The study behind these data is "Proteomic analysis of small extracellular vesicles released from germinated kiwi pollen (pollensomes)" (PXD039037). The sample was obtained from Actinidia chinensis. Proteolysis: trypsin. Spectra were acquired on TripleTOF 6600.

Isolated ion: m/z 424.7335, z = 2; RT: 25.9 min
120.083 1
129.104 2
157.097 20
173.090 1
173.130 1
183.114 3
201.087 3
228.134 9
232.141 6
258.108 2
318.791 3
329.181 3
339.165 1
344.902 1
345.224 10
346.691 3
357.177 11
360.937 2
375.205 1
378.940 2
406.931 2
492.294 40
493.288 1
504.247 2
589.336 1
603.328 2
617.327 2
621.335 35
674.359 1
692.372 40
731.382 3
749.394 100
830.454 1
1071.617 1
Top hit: VGAEFLGR
Chance of being right: 0.99
Chemical formula: C38H61N11O11 | Calculated mass: 847.4552 Da | Error: -3.2 ppm | Order not shown by the fragments: none
Labelled peaks:
120.083 1 immonium F
129.104 2 a2
157.097 20 b2
173.090 1 AE-CO internal
173.130 1 ?
183.114 3 ?
201.087 3 AE internal
228.134 9 b3
232.141 6 y2
258.108 2 GAE internal
318.791 3 ?
329.181 3 a4
339.165 1 b4-H2O
344.902 1 ?
345.224 10 y3
346.691 3 y6 2+
357.177 11 b4
360.937 2 ?
375.205 1 y7 2+
378.940 2 ?
406.931 2 ?
492.294 40 y4
493.288 1 ?
504.247 2 b5
589.336 1 a6
603.328 2 y5-H2O
617.327 2 b6
621.335 35 y5
674.359 1 b7
692.372 40 y6
731.382 3 y7-H2O
749.394 100 y7
830.454 1 ?
1071.617 1 ?